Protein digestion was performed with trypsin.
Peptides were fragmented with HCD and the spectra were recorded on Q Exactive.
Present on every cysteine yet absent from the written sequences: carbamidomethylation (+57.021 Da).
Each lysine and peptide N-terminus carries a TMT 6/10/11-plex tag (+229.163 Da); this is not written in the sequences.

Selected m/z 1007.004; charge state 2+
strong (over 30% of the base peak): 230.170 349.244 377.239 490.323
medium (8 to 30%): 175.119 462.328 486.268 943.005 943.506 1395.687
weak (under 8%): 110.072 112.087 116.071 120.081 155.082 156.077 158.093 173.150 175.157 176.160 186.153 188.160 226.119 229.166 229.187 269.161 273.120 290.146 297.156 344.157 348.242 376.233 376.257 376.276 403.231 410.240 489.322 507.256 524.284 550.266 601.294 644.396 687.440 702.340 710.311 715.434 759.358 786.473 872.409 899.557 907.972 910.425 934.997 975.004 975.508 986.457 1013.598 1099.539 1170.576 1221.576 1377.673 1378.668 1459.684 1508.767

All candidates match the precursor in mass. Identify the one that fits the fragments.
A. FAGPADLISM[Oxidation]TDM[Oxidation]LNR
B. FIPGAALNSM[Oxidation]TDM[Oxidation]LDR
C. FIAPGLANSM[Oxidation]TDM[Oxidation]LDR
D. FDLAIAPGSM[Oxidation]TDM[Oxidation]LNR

Pick B, FIPGAALNSM[Oxidation]TDM[Oxidation]LDR. Matches among the b and y ions: 2 for A, 11 for B, 9 for C and 2 for D.

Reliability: 99%
Fragment assignments: imm(R-NH3) 112.087, imm(F) 120.081, int PG 155.082, y1-NH3+ 158.093, y1+ 175.119, int PGA 226.119, cleaved tag 230.170, y2-NH3+ 273.120, y2+ 290.146, int PGAA 297.156, a1+ 349.244, b1+ 377.239, y3+ 403.231, int PGAAL 410.240, a2+ 462.328, y4-CH4SO+ 486.268, b2+ 490.323, int PGAALN 524.284, y4+ 550.266, y5-CH4SO+ 601.294, b4+ 644.396, a5+ 687.440, y6-CH4SO+ 702.340, b5+ 715.434, b6+ 786.473, b7+ 899.557, prec-CH4SO++ 975.004, prec-CH4SO++ isotope 975.508, b8+ 1013.598, y14-CH4SO+ 1459.684